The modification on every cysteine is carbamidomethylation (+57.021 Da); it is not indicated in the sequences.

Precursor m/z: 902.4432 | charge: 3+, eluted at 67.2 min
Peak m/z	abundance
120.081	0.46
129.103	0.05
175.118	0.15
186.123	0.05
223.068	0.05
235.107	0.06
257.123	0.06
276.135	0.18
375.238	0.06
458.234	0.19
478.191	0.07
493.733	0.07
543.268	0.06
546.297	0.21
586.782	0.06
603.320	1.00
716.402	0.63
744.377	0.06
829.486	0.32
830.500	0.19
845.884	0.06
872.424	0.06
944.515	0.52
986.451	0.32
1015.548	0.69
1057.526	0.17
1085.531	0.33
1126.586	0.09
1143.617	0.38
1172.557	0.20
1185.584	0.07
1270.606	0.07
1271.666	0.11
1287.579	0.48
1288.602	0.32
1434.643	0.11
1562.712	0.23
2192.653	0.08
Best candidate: EATRPSETNVSDFQQADILGGNSIR (very high, 99%)
Mods: none
Elemental formula: C112H181N35O43
Precursor mass error: +0.9 ppm
Taxon: Solanum lycopersicum
Stretches of unproven order: E1-R4, P5-T8, G21-N22, S23-I24
Fragment assignments:
- 120.08: imm. F
- 175.12: y(1)
- 257.12: internal QQ
- 276.14: internal FQ
- 375.24: y(3)
- 458.23: b(4)
- 478.19: internal SDFQ
- 493.73: b(9)(2+)
- 543.27: b(10)(2+)
- 546.30: y(5)
- 586.78: b(11)(2+)
- 603.32: y(6)
- 716.40: y(7)
- 829.49: y(8)
- 845.88: b(15)(2+)
- 872.42: b(8)
- 944.52: y(9)
- 986.45: b(9)
- 1015.55: y(10)
- 1057.53: a(10)
- 1085.53: b(10)
- 1126.59: y(11)-17
- 1143.62: y(11)
- 1172.56: b(11)
- 1271.67: y(12)
- 1287.58: b(12)
- 1434.64: b(13)
- 1562.71: b(14)

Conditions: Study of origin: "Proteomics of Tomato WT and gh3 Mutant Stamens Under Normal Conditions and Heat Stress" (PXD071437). Derived from Solanum lycopersicum. The peptides come from proteins digested with trypsin. The instrument used was Q Exactive.